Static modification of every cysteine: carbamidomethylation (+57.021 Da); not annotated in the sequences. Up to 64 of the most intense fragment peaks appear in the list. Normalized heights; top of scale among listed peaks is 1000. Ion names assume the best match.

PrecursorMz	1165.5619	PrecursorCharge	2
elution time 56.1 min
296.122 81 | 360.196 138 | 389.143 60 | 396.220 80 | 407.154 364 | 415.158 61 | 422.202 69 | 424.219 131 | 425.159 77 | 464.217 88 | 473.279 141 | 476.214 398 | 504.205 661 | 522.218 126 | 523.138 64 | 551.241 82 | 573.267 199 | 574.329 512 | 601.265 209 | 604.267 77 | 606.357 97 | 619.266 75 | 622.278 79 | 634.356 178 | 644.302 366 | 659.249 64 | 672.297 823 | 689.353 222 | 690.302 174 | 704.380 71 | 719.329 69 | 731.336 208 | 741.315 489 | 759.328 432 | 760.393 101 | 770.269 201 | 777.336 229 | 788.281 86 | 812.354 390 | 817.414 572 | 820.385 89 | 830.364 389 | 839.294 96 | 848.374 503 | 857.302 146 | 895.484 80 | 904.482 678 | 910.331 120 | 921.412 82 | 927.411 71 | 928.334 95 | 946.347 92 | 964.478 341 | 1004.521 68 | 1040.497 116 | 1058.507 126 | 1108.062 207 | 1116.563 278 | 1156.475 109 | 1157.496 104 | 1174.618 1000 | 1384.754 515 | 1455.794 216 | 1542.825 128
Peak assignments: y3+ +GQR = 360.196 | y4+ +I = 473.279 | y5+ +T = 574.329 | y6+ +D = 689.353 | y7+ +A = 760.393 | y8+ +G = 817.414 | y9+ +F = 964.478 | y11+ +PL = 1174.618 | y13+ +PI = 1384.754 | y14+ +A = 1455.794 | y15+ +S = 1542.825 | y18++ +PPA = 904.482 | b4+ = 523.138 | b7+ +PPA = 788.281 | b9+ +SA = 946.347 | b11+ +PI = 1156.475 | y18-H2O++ = 895.484 | b4-H3PO4+ = 425.159 | b5-H3PO4+ = 522.218 | b6-H3PO4+ = 619.266 | b7-H3PO4+ = 690.302 | b7-H2O+ = 770.269 | b8-H3PO4+ = 777.336 | b8-H2O+ = 857.302 | b9-H3PO4+ = 848.374 | b9-H2O+ = 928.334 | b11-H3PO4+ = 1058.507 | precursor-H3PO4++ = 1116.563 | int. PPASA = 424.219
Peptide candidates:
1. EPES(ph)PPASAPIPLFGADTIGQR	0.99
Modified residues: phosphorylation on S4 | Calculated mass: 2329.0991 Da | Precursor mass error: +4.3 ppm | Share of listed intensity explained: 50% | Protein match: Tetratricopeptide repeat protein 28 (TTC28, Q96AY4) | Protein's organism: Homo sapiens | Observed mass: 2329.109 Da

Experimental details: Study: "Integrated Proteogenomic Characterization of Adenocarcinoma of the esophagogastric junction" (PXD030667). Sample: Homo sapiens. Proteins were subjected to digestion with trypsin. Run on autoflex.